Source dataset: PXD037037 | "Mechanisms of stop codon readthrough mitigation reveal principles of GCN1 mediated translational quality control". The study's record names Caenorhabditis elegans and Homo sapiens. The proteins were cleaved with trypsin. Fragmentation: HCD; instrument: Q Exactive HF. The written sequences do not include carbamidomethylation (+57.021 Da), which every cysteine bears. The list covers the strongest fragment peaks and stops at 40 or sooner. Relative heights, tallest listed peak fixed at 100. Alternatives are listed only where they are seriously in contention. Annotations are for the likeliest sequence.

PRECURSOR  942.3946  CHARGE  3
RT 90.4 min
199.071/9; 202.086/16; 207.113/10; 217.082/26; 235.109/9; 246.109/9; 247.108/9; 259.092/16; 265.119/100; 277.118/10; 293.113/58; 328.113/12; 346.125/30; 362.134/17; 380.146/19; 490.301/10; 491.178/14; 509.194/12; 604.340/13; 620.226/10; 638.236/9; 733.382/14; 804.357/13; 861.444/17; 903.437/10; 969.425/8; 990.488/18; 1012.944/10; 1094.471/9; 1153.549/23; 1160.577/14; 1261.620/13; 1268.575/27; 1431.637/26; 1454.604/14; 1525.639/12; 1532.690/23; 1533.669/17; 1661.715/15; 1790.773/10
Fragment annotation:
mz,ion
199.07,internal-ES-H2O
207.11,internal-SF-CO
217.08,internal-ES
235.11,internal-SF
259.09,internal-EE
265.12,a2+
277.12,internal-FE
293.11,b2+
328.11,internal-ESE-H2O
346.13,internal-ESE
362.13,b3-H2O+
380.15,b3+
490.30,y4+
491.18,b4-H2O+
509.19,b4+
604.34,y5+
620.23,b5-H2O+
638.24,b5+
733.38,y6+
861.44,y7+
969.43,y15++
990.49,y8+
1012.94,y16++
1094.47,y17++
1153.55,y9+
1268.58,y10+
1431.64,y11+
1532.69,y12+
1661.72,y13+
1790.77,y14+
Proposed peptide: YESEEYSFEETYDYEQENTNKK
Match probability: 0.99
Alternatives: nothing close
Modifications: none; Elemental formula: C123H169N27O50; Cleavages seen: 17 of 21; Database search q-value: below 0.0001; Measured neutral mass: 2824.162 Da